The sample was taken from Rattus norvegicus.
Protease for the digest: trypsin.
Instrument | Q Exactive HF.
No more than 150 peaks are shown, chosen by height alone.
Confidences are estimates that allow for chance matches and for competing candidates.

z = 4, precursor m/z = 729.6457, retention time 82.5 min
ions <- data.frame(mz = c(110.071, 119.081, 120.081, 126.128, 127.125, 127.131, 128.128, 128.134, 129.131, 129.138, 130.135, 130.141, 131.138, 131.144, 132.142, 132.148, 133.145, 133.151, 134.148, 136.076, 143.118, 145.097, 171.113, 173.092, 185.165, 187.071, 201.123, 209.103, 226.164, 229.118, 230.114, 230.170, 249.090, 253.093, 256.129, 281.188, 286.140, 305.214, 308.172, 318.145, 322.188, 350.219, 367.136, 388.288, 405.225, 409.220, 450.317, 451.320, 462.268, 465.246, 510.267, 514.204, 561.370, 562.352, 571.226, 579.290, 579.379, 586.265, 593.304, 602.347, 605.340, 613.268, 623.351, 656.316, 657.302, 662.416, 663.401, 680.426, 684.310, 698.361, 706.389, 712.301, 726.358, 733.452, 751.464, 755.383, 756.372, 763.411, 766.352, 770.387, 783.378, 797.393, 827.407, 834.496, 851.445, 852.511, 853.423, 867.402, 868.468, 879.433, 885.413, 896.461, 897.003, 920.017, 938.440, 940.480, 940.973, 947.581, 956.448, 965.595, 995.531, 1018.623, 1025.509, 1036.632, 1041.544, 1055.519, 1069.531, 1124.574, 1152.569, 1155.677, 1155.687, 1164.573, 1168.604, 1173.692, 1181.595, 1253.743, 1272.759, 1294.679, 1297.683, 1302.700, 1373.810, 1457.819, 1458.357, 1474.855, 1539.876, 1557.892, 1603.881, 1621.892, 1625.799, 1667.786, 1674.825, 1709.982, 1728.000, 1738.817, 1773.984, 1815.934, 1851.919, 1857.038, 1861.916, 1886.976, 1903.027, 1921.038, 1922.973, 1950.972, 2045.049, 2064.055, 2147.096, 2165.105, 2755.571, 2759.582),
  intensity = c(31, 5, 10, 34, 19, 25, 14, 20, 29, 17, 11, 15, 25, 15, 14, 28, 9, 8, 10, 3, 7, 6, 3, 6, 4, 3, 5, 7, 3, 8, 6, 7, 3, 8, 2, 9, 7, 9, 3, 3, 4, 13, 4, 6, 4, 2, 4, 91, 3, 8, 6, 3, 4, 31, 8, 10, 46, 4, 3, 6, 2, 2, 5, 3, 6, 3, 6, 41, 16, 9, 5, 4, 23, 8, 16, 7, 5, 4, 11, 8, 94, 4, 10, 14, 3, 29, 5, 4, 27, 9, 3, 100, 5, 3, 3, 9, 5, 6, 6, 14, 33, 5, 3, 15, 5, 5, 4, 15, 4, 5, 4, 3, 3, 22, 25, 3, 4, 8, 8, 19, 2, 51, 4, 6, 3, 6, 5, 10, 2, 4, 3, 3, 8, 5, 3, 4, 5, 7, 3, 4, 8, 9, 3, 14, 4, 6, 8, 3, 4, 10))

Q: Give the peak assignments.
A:
m/z 110.071: imm H
m/z 120.081: imm F
m/z 126.128: reporter ion
m/z 127.125: reporter ion
m/z 127.131: reporter ion
m/z 128.128: reporter ion
m/z 128.134: reporter ion
m/z 129.131: reporter ion
m/z 129.138: reporter ion
m/z 130.135: reporter ion
m/z 130.141: reporter ion
m/z 131.138: reporter ion
m/z 131.144: reporter ion
m/z 132.142: reporter ion
m/z 132.148: reporter ion
m/z 133.145: reporter ion
m/z 133.151: reporter ion
m/z 134.148: reporter ion
m/z 143.118: internal-GI-CO
m/z 145.097: internal-TA-CO
m/z 171.113: internal-GI
m/z 173.092: internal-TA
m/z 185.165: a2
m/z 187.071: internal-EG
m/z 201.123: internal-TV
m/z 209.103: internal-HA
m/z 226.164: y1++
m/z 229.118: internal-VE
m/z 230.114: internal-TQ
m/z 249.090: internal-M[Oxidation]T
m/z 253.093: internal-HD
m/z 286.140: internal-VEG
m/z 305.214: cleaved tag
m/z 308.172: internal-VHA
m/z 322.188: internal-HAI
m/z 350.219: b3
m/z 367.136: internal-HDN
m/z 409.220: internal-TVHA
m/z 451.320: y1
m/z 465.246: b4
m/z 514.204: internal-HDNF
m/z 561.370: y2-H2O
m/z 562.352: y2-NH3
m/z 579.290: b5
m/z 579.379: y2
m/z 662.416: y3-H2O
m/z 663.401: y3-NH3
m/z 680.426: y3
m/z 698.361: a6
m/z 726.358: b6
m/z 733.452: y4-H2O
m/z 751.464: y4
m/z 755.383: a7
m/z 766.352: b7-NH3
m/z 783.378: b7
m/z 834.496: y5-H2O
m/z 852.511: y5
m/z 868.468: a8
m/z 879.433: b8-NH3
m/z 896.461: b8
m/z 940.480: b17++
m/z 947.581: y6-H2O
m/z 965.595: y6
m/z 995.531: b9
m/z 1018.623: y7-H2O
m/z 1036.632: y7
m/z 1124.574: b10
m/z 1155.677: y8-H2O
m/z 1164.573: b11-NH3
m/z 1173.692: y8
m/z 1181.595: b11
m/z 1272.759: y9
m/z 1294.679: b12
m/z 1373.810: y10
m/z 1457.819: y11-NH3
m/z 1474.855: y11
m/z 1557.892: y12-CH4SO
m/z 1603.881: y12-H2O
m/z 1621.892: y12
m/z 1625.799: b15-H2O
m/z 1728.000: y14-CH4SO
m/z 1773.984: y14-H2O
m/z 1815.934: b17-CH4SO
m/z 1857.038: y15-CH4SO
m/z 1861.916: b17-H2O
m/z 1886.976: b18-CH4SO
m/z 1903.027: y15-H2O
m/z 1921.038: y15
m/z 1922.973: a18
m/z 1950.972: b18
m/z 2064.055: b19
m/z 2147.096: b20-H2O
m/z 2165.105: b20

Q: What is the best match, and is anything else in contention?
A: VIHDNFGIVEGLM[Oxidation]TTVHAITATQK[TMTpro], probability 0.99

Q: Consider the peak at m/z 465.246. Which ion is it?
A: The m/z 465.246 peak is b4, meaning the first 4 residues (VIHD), charge 1+.

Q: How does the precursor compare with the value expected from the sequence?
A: The expected m/z is 729.6460, making the error -0.4 ppm.